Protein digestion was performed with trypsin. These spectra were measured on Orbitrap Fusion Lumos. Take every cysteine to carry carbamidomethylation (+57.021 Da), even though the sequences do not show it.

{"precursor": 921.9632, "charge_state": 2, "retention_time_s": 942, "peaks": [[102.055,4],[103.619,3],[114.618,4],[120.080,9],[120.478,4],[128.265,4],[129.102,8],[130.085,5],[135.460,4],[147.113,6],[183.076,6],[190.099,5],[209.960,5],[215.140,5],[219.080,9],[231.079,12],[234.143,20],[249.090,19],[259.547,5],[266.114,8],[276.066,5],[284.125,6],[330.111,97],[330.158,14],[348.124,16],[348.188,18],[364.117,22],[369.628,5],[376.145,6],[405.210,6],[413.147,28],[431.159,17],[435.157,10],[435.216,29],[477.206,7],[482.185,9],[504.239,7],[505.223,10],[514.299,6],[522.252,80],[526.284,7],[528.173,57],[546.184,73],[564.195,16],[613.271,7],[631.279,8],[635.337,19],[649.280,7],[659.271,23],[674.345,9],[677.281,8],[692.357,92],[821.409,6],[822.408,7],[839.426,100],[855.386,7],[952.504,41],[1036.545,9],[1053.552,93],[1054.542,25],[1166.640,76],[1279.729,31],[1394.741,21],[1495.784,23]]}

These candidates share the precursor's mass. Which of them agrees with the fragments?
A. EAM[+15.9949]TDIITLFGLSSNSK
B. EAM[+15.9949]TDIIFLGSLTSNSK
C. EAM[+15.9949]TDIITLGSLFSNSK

A, peptide EAM[+15.9949]TDIITLFGLSSNSK. b and y ion matches: 17 for A, 12 for B and 14 for C.

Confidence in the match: 0.99
Peak labels: a1 at 102.055 | imm F at 120.080 | y1-18 at 129.102 | y1-17 at 130.085 | y1 at 147.113 | b2-18 at 183.076 | int. IT at 215.140 | int. AM[+15.9949] at 219.080 | int. M[+15.9949]T-18 at 231.079 | y2 at 234.143 | int. M[+15.9949]T at 249.090 | b3-64 at 284.125 | b3-18 at 330.111 | b3 at 348.124 | y3 at 348.188 | int. M[+15.9949]TD at 364.117 | int. SSNS at 376.145 | int. FGLS at 405.210 | b4-18 at 431.159 | int. AM[+15.9949]TD at 435.157 | y4 at 435.216 | y5-18 at 504.239 | y5-17 at 505.223 | y5 at 522.252 | b5-18 at 546.184 | b5 at 564.195 | y6 at 635.337 | b6-18 at 659.271 | y7-18 at 674.345 | b6 at 677.281 | y7 at 692.357 | y8-18 at 821.409 | y8-17 at 822.408 | y8 at 839.426 | y9 at 952.504 | y10-17 at 1036.545 | y10 at 1053.552 | y11 at 1166.640 | y12 at 1279.729 | y13 at 1394.741 | y14 at 1495.784